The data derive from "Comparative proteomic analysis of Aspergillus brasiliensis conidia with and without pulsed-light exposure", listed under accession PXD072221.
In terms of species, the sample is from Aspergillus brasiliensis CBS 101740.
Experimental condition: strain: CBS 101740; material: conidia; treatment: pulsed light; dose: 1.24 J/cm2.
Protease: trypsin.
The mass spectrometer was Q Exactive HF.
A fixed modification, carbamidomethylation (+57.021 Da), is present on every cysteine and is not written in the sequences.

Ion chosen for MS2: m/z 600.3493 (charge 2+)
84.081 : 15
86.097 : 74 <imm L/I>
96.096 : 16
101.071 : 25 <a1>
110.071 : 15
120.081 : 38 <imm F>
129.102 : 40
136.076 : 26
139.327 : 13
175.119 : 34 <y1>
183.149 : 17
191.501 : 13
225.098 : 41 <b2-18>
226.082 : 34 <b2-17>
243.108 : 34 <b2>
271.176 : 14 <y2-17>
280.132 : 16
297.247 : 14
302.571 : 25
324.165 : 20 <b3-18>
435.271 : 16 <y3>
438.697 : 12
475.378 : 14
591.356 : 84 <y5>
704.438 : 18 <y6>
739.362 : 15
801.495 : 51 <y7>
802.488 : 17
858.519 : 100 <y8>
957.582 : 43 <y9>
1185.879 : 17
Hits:
  QNVGPLGVFIR [0.99]
Precursor mass error: +1.5 ppm
Matched intensity: 69%
Bond coverage: 7 of 10
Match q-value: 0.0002
Protein match: NADH-ubiquinone oxidoreductase 213 kDa subunit (ASPBRDRAFT_40802, A0A1L9UN66)
Residues the ladder does not order: Q1-N2, G7-V8, F9-I10